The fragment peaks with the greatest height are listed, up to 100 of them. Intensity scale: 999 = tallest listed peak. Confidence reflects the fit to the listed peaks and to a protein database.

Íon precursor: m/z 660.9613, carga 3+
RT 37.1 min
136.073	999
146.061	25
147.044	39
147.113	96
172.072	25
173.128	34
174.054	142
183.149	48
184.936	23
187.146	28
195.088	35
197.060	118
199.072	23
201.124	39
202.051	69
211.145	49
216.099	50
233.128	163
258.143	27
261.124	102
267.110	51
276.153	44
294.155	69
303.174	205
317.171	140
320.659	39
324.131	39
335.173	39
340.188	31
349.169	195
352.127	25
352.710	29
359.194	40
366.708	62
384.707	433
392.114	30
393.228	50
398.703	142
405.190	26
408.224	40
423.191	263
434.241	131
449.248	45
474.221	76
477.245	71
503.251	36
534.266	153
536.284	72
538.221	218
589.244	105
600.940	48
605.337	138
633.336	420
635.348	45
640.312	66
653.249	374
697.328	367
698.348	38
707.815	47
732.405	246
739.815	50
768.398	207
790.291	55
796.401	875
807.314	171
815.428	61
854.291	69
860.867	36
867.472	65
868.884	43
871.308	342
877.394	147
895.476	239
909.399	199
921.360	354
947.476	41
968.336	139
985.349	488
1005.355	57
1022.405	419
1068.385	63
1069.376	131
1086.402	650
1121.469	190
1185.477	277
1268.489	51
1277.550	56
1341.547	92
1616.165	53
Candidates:
1) YPIEHGVVTNW(+31.99)DDM(+15.99)EK, strong, 90%
Modifications: dioxidation on W11 and oxidation on M14 | Chemical formula: C86H125N21O31S | Precursor mass error: +2.5 ppm | Matched intensity: 69% | Cleavages seen: 14 of 15 | Precursor neutral mass: 1979.862 Da | Stretches of unproven order: I3-E4
Assigned peaks: y(1) at 147.11, int VT-CO at 173.13, int PI-CO at 183.15, int HG at 195.09, int VT at 201.12, int PI at 211.15, int TN at 216.10, a(2) at 233.13, y(2)-H2O at 258.14, b(2) at 261.12, int EH at 267.11, y(2) at 276.15, int HGV at 294.16, b(5)++ at 320.66, int EHG at 324.13, int PIE at 340.19, b(6)++ at 349.17, y(3)-CH4SO at 359.19, int DM(+15.99)E at 392.11, b(7)++ at 398.70, y(3) at 423.19, y(4)-CH4SO at 474.22, int PIEH at 477.25, b(4) at 503.25, int PIEHG at 534.27, y(4) at 538.22, y(5)-CH4SO at 589.24, int PIEHGV at 633.34, b(5) at 640.31, y(5) at 653.25, b(6) at 697.33, y(12)-CH4SO++ at 707.82, y(12)++ at 739.82, a(7) at 768.40, b(7) at 796.40, y(6)-CH4SO at 807.31, y(6)-NH3 at 854.29, y(14)++ at 860.87, a(8) at 867.47, y(6) at 871.31, b(8) at 895.48, y(15)++ at 909.40, y(7)-CH4SO at 921.36, y(7)-NH3 at 968.34, y(7) at 985.35, y(8)-CH4SO at 1022.41, y(8)-H2O at 1068.39, y(8)-NH3 at 1069.38, y(8) at 1086.40, y(9)-CH4SO at 1121.47, y(9) at 1185.48, y(11) at 1341.55

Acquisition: The sample is from Sordaria macrospora. The sample: strain: R19027 (wild type); genotype: wild type; genome: PRJNA391581; material: mycelium; time: 7 days; medium: BMM liquid medium; method: trypsin digestion, pH 8. Protease for the digest: trypsin.